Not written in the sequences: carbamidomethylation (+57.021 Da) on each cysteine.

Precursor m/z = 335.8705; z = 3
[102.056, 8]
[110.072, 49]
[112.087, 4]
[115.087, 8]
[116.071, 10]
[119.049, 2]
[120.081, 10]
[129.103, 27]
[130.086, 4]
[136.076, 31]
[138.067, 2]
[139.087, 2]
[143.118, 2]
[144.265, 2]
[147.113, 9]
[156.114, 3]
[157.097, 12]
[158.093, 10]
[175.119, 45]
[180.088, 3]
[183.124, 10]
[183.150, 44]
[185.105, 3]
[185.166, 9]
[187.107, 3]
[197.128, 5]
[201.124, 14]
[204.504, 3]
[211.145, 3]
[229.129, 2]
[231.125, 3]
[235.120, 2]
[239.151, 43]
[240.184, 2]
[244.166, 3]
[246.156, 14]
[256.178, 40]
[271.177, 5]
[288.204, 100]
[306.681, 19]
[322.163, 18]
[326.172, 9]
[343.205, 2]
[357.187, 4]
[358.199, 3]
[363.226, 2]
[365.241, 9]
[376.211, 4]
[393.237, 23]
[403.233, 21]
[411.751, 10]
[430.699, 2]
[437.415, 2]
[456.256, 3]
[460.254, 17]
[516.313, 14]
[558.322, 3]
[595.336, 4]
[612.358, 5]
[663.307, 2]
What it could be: {"VRHPIDIR": "99%"}
Modifications: none
Monoisotopic mass: 1004.5879 Da
Precursor mass error: +1.7 ppm
Bonds covered: 6 of 7
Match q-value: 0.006
Protein's organism: Neurospora crassa
Precursor neutral mass: 1004.590 Da
What each peak is:
110.072 imm. H
112.087 imm. R-NH3
120.081 b2-NH3++
158.093 y1-NH3
175.119 y1
183.150 int(PI-CO)
211.145 int(PI)
235.120 int(HP)
239.151 b2-NH3
256.178 b2
271.177 y2-NH3
288.204 y2
326.172 int(PID)
365.241 a3
376.211 b3-NH3
393.237 b3
403.233 y3
516.313 y4

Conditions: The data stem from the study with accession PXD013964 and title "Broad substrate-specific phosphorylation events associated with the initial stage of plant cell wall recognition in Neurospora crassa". The sample originates from Neurospora crassa. The sample: strain: FGSC 2489; genotype: wild type; medium: Vogel's salts, pre-grown on 2% sucrose; treatment: cellobiose; dose: 0.5%; time: 2 minute. The protease used was trypsin. The measurements were made on Q Exactive.